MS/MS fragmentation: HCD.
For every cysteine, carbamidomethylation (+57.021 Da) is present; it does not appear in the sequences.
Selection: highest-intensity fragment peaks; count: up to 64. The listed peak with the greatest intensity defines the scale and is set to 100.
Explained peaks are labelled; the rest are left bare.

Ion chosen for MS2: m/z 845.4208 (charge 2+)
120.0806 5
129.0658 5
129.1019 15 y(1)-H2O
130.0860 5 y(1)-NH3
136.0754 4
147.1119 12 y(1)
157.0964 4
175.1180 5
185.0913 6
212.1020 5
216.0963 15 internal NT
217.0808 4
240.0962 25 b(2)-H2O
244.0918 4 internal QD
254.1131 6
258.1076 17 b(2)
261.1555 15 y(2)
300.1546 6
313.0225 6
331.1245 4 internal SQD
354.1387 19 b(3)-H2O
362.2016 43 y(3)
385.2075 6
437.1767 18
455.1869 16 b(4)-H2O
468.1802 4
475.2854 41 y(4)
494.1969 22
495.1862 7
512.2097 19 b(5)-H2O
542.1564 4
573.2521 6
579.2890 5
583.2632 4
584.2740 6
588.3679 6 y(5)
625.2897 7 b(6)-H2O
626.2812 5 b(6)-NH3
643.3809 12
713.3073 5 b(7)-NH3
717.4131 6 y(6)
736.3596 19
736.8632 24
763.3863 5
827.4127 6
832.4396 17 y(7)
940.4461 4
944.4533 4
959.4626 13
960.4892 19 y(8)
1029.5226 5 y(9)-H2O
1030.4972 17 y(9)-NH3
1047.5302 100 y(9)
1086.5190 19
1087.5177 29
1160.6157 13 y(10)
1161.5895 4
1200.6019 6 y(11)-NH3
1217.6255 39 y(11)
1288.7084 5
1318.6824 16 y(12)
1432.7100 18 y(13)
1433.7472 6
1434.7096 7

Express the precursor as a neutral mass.
1688.827 Da, which is the difference m/z − 1.00728 multiplied by 2.

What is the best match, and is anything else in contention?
{"EQNTGISQDEILTNK": 0.99}

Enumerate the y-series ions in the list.
y1, y2, y3, y4, y5, y6, y7, y8, y9, y10, y11, y12 and y13.

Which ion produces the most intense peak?
Peak m/z 1047.5302 -> y(9): the last 9 residues (SQDEILTNK), charge 1+.